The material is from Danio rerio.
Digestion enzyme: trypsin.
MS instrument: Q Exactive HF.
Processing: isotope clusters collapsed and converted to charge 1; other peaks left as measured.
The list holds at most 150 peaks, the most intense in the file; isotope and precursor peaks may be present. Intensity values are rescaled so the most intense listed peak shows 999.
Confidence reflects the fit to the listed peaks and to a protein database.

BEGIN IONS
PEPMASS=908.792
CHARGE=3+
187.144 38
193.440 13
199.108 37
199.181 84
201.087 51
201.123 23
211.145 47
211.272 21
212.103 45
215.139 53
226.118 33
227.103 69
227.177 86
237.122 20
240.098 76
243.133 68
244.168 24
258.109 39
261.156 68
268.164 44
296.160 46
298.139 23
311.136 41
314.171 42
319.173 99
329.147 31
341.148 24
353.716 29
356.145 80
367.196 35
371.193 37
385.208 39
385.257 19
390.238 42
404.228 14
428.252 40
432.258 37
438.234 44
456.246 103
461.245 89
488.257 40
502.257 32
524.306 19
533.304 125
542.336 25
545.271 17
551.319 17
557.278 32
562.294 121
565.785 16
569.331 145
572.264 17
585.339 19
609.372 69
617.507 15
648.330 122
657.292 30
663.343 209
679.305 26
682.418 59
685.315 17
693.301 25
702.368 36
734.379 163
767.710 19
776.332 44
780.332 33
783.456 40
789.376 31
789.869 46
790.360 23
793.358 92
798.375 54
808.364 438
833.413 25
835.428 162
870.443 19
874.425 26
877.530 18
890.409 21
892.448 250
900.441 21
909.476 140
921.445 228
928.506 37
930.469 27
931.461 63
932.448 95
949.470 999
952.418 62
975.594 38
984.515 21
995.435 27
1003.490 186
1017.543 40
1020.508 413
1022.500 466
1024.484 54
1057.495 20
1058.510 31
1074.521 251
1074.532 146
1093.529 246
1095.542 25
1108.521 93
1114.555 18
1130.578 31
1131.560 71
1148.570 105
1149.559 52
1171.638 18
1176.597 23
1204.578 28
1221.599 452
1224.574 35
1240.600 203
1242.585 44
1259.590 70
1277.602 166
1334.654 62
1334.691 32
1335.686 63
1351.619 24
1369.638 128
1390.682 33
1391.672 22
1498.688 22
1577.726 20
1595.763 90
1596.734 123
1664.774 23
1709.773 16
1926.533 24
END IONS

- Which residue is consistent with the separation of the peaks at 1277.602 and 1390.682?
  gap=113.080; residue=leucine or isoleucine (L/I); residue mass=113.084

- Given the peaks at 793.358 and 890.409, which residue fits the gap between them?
  The difference is 97.051, which corresponds to proline (P), residue mass 97.053.

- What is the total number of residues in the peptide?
  Residue count: 25.

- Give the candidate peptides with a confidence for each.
  LLYEC[Carbamidomethyl]NPIAFLIEQAGGTATTGTQR
Match probability: 99%

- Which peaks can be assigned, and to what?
  404.228 -> y3; 461.245 -> y4; 562.294 -> y5; 663.343 -> y6; 734.379 -> y7; 835.428 -> y8; 892.448 -> y9; 949.470 -> y10; 1020.508 -> y11; 1148.570 -> y12; 1277.602 -> y13; 1390.682 -> y14; 227.177 -> b2; 390.238 -> b3; 679.305 -> b5; 793.358 -> b6; 890.409 -> b7; 1003.490 -> b8; 1074.532 -> b9; 1221.599 -> b10; 1334.691 -> b11; 545.271 -> y5-17; 931.461 -> y10-18; 932.448 -> y10-17; 565.785 -> y12-18^2+; 1259.590 -> y13-18; 1240.600 -> y23-18^2+; 776.332 -> b6-17; 1057.495 -> b9-17; 1204.578 -> b10-17; 199.181 -> a2; 211.145 -> int PI; 212.103 -> int NP; 215.139 -> int IE-28; 240.098 -> int EQ-18; 243.133 -> int IE; 258.109 -> int EQ; 311.136 -> int EQA-18; 329.147 -> int EQA; 371.193 -> int IEQ; 542.336 -> int PIAFL

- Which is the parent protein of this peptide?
  Fructose-1,6-bisphosphatase isozyme 2 (fbp2, Q68EJ6), residues 279 to 303.

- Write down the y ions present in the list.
  y3, y4, y5, y6, y7, y8, y9, y10, y11, y12, y13 and y14.

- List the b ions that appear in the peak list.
  b2, b3, b5, b6, b7, b8, b9, b10 and b11.